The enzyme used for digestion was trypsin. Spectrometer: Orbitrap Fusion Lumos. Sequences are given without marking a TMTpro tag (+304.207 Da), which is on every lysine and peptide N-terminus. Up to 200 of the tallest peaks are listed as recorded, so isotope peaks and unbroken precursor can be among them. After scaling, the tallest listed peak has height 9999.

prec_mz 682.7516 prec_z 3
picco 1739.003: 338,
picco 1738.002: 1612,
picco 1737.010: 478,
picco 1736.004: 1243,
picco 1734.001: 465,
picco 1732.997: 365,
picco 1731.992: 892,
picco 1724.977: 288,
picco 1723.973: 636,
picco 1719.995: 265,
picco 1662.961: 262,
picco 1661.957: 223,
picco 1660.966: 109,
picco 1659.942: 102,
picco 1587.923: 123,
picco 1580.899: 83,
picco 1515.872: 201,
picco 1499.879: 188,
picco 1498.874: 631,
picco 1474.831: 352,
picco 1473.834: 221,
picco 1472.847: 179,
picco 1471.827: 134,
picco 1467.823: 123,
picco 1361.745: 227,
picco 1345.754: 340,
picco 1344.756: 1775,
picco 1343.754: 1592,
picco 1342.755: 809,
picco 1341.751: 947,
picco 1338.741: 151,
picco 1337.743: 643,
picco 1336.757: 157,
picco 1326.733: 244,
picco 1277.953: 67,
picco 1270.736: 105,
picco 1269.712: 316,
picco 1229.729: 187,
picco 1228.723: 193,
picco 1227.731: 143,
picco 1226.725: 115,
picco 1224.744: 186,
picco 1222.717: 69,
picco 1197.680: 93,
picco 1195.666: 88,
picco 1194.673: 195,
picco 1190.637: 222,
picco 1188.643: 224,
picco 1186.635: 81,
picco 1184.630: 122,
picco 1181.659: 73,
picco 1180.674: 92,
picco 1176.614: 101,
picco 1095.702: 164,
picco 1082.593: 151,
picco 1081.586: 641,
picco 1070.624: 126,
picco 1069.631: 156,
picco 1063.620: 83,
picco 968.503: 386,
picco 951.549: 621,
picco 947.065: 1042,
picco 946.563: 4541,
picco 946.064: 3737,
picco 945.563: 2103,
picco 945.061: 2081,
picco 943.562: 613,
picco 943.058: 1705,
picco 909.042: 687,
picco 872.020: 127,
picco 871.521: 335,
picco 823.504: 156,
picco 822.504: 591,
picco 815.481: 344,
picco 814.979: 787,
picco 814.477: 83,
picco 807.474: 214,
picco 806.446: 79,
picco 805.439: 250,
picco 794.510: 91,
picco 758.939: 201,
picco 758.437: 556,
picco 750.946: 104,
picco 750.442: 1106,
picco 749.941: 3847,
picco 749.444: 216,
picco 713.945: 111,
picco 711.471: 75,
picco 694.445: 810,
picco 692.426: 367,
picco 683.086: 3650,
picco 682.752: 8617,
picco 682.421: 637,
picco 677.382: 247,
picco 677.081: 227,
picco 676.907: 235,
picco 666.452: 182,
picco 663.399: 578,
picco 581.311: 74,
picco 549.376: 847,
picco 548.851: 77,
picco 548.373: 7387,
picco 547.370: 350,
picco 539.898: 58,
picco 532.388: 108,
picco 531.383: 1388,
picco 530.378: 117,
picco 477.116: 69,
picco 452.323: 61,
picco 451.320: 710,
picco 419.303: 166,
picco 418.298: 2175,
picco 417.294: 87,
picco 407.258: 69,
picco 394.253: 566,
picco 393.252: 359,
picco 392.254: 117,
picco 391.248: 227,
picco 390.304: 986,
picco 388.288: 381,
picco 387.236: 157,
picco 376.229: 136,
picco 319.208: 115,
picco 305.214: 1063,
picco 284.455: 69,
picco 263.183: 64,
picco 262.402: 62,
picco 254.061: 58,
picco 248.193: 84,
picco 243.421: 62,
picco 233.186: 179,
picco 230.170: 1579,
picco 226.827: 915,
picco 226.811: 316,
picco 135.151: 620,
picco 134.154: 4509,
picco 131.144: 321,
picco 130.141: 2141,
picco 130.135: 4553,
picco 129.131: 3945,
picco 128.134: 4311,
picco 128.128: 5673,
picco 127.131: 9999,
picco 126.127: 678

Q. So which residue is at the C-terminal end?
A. Lysine (K).

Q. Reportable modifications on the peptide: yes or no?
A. None to report.

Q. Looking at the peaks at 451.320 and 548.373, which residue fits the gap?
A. Between the peaks lies a gap of 97.053, matching proline (P), for which the residue mass is 97.053.

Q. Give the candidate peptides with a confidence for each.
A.
  ILYQEKDPK (high, 99%)

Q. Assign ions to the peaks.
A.
451.320 → y1 +K
548.373 → y2 +P
663.399 → y3 +D
1095.702 → y4 +K
1224.744 → y5 +E
676.907 → y6 2+ +Q
1515.872 → y7 +Y
758.437 → y7 2+
814.979 → y8 2+ +L
418.298 → b1 +I
531.383 → b2 +L
694.445 → b3 +Y
822.504 → b4 +Q
951.549 → b5 +E
692.426 → b6 2+ +K
1498.874 → b7 +D
749.941 → b7 2+
390.304 → a1
666.452 → a3
794.510 → a4
677.081 → p-NH3 3+
682.752 → p 3+
677.382 → internal EKD
805.439 → internal QEKD
305.214 → cleaved tag
126.127 → reporter
127.131 → reporter
128.128 → reporter
128.134 → reporter
129.131 → reporter
130.135 → reporter
130.141 → reporter
131.144 → reporter
134.154 → reporter
135.151 → reporter
419.303 → b1 iso1
452.323 → y1 iso1
532.388 → b2 iso1
549.376 → y2 iso1
683.086 → p 3+ iso1
750.442 → b7 2+ iso1
750.946 → b7 2+ iso2
758.939 → y7 2+ iso1
806.446 → internal QEKD iso1
815.481 → y8 2+ iso1
823.504 → b4 iso1
1499.879 → b7 iso1

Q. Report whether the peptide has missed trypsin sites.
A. The missed-cleavage count is 1, with no cut after K6.

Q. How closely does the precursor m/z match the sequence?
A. Referenced to the computed m/z of 682.7520, the error is -0.6 ppm.

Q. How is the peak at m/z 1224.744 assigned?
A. The peak at m/z 1224.744 is y5: the last 5 residues (EKDPK), charge 1+.

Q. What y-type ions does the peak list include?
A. y1, y2, y3, y4, y5, y6, y7 and y8.